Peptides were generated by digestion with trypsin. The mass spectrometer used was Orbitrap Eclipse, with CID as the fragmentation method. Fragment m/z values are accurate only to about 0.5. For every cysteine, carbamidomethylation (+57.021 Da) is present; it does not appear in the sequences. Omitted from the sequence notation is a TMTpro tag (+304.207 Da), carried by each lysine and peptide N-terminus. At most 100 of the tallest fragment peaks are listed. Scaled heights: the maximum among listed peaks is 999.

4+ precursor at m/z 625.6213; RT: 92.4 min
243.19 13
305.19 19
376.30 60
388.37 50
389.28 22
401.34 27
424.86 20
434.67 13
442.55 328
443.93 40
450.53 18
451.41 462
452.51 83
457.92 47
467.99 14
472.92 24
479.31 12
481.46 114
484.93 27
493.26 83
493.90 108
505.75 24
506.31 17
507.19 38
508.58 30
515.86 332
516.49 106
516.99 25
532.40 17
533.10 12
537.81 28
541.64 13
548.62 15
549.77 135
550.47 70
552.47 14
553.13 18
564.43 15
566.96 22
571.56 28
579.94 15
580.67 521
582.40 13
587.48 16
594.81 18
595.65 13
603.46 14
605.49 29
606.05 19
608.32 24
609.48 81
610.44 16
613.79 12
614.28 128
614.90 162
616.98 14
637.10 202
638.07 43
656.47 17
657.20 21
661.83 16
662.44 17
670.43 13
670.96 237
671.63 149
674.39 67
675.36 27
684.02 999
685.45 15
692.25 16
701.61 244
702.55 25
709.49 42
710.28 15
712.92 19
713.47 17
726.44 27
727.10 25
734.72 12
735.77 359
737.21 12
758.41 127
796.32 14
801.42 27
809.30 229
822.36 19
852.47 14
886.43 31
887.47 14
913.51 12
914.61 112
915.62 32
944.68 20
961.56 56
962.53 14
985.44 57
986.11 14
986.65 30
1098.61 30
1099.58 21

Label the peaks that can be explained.
376.30: b1, 442.55: y2^2, 451.41: y1, 452.51: y1 13C, 493.26: b7^2, 515.86: y3^2, 549.77: b8^2, 580.67: y4^2, 609.48: y10^3, 614.28: b9^2, 637.10: y5^2, 670.96: b10^2, 674.39: b4, 675.36: b4 13C, 701.61: y6^2, 735.77: b11^2, 758.41: y7^2, 809.30: b12^2, 886.43: b6, 887.47: b6 13C, 985.44: b7, 1098.61: b8, 1099.58: b8 13C

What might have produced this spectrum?
#1 APNSPDVLEIEFKK | 99%

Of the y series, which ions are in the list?
y1, y2, y3, y4, y5, y6, y7 and y10.

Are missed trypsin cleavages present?
Yes, 1: after K13.

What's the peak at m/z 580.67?
Peak m/z 580.67 -> y4^2: the last 4 residues (EFKK), charge 2+.